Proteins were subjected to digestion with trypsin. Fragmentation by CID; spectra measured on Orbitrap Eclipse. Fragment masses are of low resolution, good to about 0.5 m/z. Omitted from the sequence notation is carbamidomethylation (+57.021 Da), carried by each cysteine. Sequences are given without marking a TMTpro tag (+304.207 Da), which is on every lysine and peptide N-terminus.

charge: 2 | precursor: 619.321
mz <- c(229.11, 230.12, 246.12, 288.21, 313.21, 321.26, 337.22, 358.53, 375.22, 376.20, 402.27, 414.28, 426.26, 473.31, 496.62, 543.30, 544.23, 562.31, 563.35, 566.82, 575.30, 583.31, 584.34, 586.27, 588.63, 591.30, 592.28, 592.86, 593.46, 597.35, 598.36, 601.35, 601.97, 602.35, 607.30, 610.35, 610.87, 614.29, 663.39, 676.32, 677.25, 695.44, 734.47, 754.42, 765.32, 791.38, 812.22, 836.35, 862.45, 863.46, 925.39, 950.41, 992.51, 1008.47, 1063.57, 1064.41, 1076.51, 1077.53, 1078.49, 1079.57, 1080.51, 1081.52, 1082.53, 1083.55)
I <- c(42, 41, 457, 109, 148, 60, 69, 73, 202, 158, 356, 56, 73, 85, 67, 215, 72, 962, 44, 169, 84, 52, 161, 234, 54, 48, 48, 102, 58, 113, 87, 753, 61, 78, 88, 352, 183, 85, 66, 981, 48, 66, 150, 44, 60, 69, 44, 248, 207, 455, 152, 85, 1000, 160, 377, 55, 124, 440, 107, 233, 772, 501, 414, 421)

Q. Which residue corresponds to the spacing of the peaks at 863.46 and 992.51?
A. The spacing comes out at 129.05. That corresponds to glutamate (E), residue mass 129.04.

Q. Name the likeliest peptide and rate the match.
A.
1) AADTAEEAR | confident, 99%

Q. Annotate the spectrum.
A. b7 = 992.51 | y6 = 676.32 | b3 = 562.31 | y2 = 246.12 | b6 = 863.46 | b8 = 1063.57 | precursor-H2O 2+ = 610.35 | y8 = 862.45 | y3 = 375.22 | b5 = 734.47 | y5 2+ = 288.21 | y5 = 575.30 | y7 = 791.38 | b4 = 663.39 | b8 13C = 1064.41 | y6 13C = 677.25 | b3 13C = 563.35 | y2-NH3 = 229.11

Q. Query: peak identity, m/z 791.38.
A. At m/z 791.38: y7, corresponding to the last 7 residues (DTAEEAR), charge 1+.